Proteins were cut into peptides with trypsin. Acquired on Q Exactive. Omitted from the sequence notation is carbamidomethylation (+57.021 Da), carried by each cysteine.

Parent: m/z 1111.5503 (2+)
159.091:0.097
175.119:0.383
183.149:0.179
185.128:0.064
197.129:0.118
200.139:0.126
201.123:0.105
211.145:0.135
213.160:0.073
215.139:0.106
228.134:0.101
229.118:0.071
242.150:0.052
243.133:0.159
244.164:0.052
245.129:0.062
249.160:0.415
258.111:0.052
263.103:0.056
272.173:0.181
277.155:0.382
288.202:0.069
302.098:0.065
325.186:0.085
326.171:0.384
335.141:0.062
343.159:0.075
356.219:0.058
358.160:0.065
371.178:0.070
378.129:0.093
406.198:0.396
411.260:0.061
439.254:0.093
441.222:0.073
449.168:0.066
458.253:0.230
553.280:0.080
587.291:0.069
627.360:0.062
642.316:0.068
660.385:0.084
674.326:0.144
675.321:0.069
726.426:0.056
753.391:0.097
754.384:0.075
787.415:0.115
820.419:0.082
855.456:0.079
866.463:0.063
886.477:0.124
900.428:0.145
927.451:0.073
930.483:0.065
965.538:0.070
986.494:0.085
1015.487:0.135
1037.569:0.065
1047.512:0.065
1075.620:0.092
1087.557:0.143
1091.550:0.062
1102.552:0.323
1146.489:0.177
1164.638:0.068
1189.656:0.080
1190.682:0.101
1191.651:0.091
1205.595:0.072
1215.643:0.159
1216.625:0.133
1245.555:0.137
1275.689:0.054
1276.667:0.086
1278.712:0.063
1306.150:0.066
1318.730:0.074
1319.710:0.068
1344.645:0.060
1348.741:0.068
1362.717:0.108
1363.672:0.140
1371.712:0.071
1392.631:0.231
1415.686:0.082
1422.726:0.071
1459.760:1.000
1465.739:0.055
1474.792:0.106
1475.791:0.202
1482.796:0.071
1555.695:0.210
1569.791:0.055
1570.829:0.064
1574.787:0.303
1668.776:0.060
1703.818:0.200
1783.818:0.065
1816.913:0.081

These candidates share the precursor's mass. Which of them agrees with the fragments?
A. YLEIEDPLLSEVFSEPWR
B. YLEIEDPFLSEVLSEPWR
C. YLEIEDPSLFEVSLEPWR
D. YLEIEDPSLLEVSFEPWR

It is B, YLEIEDPFLSEVLSEPWR.

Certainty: almost certain, 99%
Peak identities:
1459.760  y12
249.160  a2
406.198  b3
175.119  y1
277.155  b2
1102.552  y9
1574.787  y13
458.253  y3
1703.818  y14
1215.643  y10
674.326  y5
886.477  y7
787.415  y6
1362.717  y11
159.091  immonium W
1816.913  y15
441.222  y3-NH3
587.291  y4
358.160  internal IED
356.219  internal LEI